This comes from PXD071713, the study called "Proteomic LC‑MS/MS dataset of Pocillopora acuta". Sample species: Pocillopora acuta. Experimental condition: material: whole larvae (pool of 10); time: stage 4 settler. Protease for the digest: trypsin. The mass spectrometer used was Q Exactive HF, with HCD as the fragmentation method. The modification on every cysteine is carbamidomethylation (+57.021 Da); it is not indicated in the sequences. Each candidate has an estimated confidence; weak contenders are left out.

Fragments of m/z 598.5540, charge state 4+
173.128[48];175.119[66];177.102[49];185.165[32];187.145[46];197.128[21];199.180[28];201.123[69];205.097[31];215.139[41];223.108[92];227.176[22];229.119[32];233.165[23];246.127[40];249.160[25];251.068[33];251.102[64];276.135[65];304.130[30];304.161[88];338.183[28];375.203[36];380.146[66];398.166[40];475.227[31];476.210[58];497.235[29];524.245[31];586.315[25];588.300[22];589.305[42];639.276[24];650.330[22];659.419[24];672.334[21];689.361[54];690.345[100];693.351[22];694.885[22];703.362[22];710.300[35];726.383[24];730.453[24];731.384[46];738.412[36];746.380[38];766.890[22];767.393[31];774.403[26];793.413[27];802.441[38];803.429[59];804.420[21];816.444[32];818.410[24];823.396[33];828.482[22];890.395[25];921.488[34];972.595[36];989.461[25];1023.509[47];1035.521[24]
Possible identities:
* FQVIDQQATSLHSLIADGEYR - 0.99
Chemical formula: C105H163N29O35
Error: +0.1 ppm
Matched intensity: 17%
Backbone bonds with an ion: 9 of 20
Protein: Fibrinogen C-terminal domain-containing protein (pdam_00018067, A0A3M6USX8)
Measured neutral mass: 2390.187 Da
Peaks accounted for:
mz,ion
175.12,y1
338.18,y2
524.25,y4
639.28,y5
823.40,y7
1023.51,y9
766.89,y14++
276.14,b2
375.20,b3
672.33,y12-NH3++
767.39,y14++ M+1